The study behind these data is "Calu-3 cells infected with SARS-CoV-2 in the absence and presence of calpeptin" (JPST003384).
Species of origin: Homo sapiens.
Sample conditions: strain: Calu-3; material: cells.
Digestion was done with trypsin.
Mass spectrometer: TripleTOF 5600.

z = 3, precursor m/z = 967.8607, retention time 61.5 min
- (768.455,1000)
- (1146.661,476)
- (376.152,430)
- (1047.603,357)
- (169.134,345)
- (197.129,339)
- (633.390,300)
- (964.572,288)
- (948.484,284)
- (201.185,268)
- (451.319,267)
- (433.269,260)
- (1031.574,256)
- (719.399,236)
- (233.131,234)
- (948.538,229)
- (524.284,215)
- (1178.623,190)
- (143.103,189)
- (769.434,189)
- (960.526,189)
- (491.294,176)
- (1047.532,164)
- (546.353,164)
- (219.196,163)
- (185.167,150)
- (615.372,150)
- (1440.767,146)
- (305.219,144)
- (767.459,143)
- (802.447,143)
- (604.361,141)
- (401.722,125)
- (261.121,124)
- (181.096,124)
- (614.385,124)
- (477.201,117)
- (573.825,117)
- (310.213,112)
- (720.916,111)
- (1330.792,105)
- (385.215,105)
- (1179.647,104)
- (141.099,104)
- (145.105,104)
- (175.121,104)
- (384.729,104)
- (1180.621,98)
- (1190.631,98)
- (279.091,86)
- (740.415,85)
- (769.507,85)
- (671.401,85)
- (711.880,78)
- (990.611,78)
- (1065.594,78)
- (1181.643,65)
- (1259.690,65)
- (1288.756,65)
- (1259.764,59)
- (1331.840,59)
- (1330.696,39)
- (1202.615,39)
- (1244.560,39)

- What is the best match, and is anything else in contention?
  - (itraq8)-WLDTQVVLAMPYDTPVPGYK(itraq8) (confident)

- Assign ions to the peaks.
  451.319: y1; 614.385: y2; 671.401: y3; 768.455: y4; 384.729: y4²⁺; 964.572: y6; 1440.767: y10; 491.294: b1; 719.399: b3; 1146.661: b7; 1330.792: b9; 1047.603: y7-H2O; 711.880: y10-H2O²⁺; 802.447: b4-H2O; 376.152: internal PYD; 477.201: internal PYDT

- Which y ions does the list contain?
  y1, y2, y3, y4, y6 and y10.